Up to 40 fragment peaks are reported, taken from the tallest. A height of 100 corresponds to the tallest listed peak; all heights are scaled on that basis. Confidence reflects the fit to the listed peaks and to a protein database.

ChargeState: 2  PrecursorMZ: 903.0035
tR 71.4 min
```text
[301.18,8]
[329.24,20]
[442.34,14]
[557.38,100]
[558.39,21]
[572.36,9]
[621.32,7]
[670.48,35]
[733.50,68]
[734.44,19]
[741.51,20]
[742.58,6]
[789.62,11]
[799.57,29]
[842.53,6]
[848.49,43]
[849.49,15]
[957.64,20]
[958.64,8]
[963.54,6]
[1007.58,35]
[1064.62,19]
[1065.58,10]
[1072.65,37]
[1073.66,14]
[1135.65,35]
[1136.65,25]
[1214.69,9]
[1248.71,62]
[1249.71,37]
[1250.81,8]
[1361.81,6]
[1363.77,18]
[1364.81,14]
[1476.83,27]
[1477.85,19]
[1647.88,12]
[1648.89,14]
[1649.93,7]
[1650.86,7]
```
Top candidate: [TMT6plex]-VIDIATDDAAFVLGR, 0.99
Molecular formula: C78[13C]4H134N19[15N]O25
Mass error: -0.5 ppm
Matched intensity: 84%
Protein: K Homology domain-containing protein (PECAL_6P03750, A0A8J2SWE1)
Precursor neutral mass: 1803.992 Da
Stretches of unproven order: V12-R15
What each peak is:
301.18  a1+
329.24  b1+
442.34  b2+
557.38  b3+
558.39  b3+ M+1
670.48  b4+
733.50  y7+
734.44  y7+ M+1
741.51  b5+
742.58  b5+ M+1
842.53  b6+
848.49  y8+
849.49  y8+ M+1
957.64  b7+
958.64  b7+ M+1
963.54  y9+
1064.62  y10+
1065.58  y10+ M+1
1072.65  b8+
1073.66  b8+ M+1
1135.65  y11+
1136.65  y11+ M+1
1214.69  b10+
1248.71  y12+
1249.71  y12+ M+1
1361.81  b11+
1363.77  y13+
1364.81  y13+ M+1
1476.83  y14+
1477.85  y14+ M+1

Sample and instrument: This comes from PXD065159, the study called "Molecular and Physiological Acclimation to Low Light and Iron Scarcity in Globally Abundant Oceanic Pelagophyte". The sample is from Pelagomonas calceolata. The sample: strain: CCMP1756; material: cells; medium: Aquil synthetic seawater; mixed conditions: iron replete, deplete and resupply at high and low light, day and night, plus pooled reference; fraction: 9. The proteins were cleaved with trypsin. Fragment spectra were generated by CID and measured on LTQ Orbitrap Velos. Fragment m/z values are accurate only to about 0.5.